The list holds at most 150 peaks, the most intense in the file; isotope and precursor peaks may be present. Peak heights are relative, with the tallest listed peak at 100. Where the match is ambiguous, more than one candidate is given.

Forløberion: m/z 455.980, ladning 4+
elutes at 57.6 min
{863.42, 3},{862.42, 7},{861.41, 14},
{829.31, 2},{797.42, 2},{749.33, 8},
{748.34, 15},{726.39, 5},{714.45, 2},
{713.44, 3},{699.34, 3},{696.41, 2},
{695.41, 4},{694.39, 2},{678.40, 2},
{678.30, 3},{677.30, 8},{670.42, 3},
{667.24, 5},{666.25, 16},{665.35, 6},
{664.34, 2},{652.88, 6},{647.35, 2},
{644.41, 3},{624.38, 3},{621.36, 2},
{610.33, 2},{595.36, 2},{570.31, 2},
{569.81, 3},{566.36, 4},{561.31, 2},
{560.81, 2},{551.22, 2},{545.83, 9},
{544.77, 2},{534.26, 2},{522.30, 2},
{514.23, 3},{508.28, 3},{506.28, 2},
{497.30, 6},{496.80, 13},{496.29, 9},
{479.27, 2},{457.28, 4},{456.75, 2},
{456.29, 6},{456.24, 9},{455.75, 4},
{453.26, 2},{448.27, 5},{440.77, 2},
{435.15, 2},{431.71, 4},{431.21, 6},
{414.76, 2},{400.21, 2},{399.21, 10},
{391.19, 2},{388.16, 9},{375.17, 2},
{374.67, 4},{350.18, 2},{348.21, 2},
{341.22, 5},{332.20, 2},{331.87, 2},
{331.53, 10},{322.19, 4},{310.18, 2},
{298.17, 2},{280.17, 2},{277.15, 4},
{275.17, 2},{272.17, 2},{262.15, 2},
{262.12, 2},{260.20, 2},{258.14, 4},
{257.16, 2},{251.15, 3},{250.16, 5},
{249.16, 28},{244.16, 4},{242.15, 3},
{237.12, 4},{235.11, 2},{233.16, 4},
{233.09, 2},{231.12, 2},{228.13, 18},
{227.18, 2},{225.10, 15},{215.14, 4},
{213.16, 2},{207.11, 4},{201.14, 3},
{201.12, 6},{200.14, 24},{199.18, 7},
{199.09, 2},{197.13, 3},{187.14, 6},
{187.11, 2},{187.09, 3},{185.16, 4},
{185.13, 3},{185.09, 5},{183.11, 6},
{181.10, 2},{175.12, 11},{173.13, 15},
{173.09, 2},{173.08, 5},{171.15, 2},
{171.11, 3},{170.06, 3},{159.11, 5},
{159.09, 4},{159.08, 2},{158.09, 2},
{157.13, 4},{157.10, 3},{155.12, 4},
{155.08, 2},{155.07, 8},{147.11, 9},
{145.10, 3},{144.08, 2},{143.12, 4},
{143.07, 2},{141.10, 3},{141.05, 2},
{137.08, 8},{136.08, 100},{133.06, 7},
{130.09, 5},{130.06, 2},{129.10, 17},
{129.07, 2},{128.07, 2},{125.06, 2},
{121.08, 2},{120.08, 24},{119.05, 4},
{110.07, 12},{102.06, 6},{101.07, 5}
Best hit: SHYYDYPSIAHLVQK (firm, 99%)
Calculated mass: 1819.8893 Da
Bond coverage: 11 of 14
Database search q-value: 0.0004
Taxon: Homo sapiens
Observed mass: 1819.891 Da
Termini: one end was not made by the enzyme
Stretches of unproven order: S1-H2, S8-I9, L12-V13
Fragment ions:
y1 147.11
y2 275.17
y4++ 244.16
y5 624.38
y6 695.41
y6++ 348.21
y8++ 448.27
y9++ 496.80
y9+++ 331.53
b2 225.10
b3 388.16
b4 551.22
b5 666.25
b6 829.31
y1-H2O 129.10
y1-NH3 130.09
y2-H2O 257.16
y2-NH3 258.14
y10-NH3++ 569.81
int(PSI-H2O) 280.17
int(PSI) 298.17
int(IAH) 322.19
int(LVQ) 341.22
imm Q 101.07
imm H 110.07
imm Y 136.08
imm Y M+1 137.08
y9+++ M+1 331.87
y9+++ M+2 332.20
y9++ M+1 497.30
y10-NH3++ M+1 570.31
y6 M+1 696.41

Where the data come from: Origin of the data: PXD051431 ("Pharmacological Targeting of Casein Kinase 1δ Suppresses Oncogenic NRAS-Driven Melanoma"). The sample material stems from Homo sapiens. Conditions of this sample: material: cells; treatment: bait: FLAG-S-USP46; extract: tandem affinity purification (anti-FLAG then S-protein). The proteins were cleaved with trypsin. Fragmentation by HCD; spectra measured on Q Exactive.